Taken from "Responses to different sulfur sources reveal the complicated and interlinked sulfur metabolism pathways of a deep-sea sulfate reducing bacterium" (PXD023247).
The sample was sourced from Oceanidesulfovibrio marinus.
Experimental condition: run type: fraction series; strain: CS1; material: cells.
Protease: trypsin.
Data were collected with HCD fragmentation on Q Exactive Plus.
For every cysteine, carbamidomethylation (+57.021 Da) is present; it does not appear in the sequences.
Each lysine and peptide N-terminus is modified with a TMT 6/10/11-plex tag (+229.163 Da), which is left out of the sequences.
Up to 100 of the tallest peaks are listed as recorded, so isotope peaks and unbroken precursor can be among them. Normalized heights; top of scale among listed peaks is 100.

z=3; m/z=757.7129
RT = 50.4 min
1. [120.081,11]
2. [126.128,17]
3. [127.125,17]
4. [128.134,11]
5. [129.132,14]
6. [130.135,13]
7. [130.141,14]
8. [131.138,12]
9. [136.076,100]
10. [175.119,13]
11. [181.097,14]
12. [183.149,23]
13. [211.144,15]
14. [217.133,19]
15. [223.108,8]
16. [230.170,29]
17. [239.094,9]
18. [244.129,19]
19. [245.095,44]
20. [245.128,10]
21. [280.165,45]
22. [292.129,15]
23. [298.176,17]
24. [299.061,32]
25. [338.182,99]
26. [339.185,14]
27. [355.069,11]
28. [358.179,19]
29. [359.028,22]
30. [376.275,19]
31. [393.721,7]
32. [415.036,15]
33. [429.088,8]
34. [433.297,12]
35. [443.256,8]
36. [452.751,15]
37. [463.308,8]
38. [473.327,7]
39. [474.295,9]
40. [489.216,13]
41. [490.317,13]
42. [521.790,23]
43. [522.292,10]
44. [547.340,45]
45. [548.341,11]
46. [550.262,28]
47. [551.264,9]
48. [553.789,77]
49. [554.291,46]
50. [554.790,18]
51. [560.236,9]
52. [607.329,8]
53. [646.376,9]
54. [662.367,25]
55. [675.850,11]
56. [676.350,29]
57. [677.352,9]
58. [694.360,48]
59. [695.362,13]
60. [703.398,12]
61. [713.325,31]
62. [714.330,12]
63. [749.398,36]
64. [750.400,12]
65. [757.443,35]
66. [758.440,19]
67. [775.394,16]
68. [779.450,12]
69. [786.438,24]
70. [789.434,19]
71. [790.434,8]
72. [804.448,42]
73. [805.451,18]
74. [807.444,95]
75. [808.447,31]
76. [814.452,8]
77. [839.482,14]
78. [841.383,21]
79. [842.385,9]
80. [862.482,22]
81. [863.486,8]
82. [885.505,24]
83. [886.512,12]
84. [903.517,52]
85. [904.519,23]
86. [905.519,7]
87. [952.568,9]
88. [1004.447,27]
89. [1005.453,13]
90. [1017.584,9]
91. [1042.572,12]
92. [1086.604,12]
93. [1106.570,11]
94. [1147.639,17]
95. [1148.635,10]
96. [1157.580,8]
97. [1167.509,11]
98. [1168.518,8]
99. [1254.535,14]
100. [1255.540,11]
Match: ETFSLPLSYYQYPDYR
P(correct): 99%
PTMs: only the fixed ones | Molecular formula: C105[13C]4H152N21[15N]O31 | Calculated monoisotopic mass: 2270.1098 Da | Mass error: +3.1 ppm | Share of listed intensity explained: 45% | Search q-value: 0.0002 | Protein's organism: Oceanidesulfovibrio marinus | Precursor neutral mass: 2270.117 Da
What each peak is: imm(F) at 120.081, reporter ion at 126.128, reporter ion at 127.125, reporter ion at 128.134, reporter ion at 129.132, reporter ion at 130.135, reporter ion at 130.141, reporter ion at 131.138, imm(Y) at 136.076, y(1) at 175.119, whole tag at 230.170, int. SLP-18 at 280.165, int. SLP at 298.176, y(2) at 338.182, y(2) 13C at 339.185, y(4) at 550.262, y(4) 13C at 551.264, b(3) at 607.329, b(4)-18 at 676.350, b(4)-18 13C at 677.352, b(4) at 694.360, b(4) 13C at 695.362, y(5) at 713.325, y(5) 13C at 714.330, a(5) at 779.450, b(5)-18 at 789.434, b(5)-18 13C at 790.434, b(5) at 807.444, b(5) 13C at 808.447, y(6) at 841.383, y(6) 13C at 842.385, y(7) at 1004.447, y(7) 13C at 1005.453, b(7) at 1017.584, b(8)-18 at 1086.604, y(8) at 1167.509, y(8) 13C at 1168.518, y(9) at 1254.535, y(9) 13C at 1255.540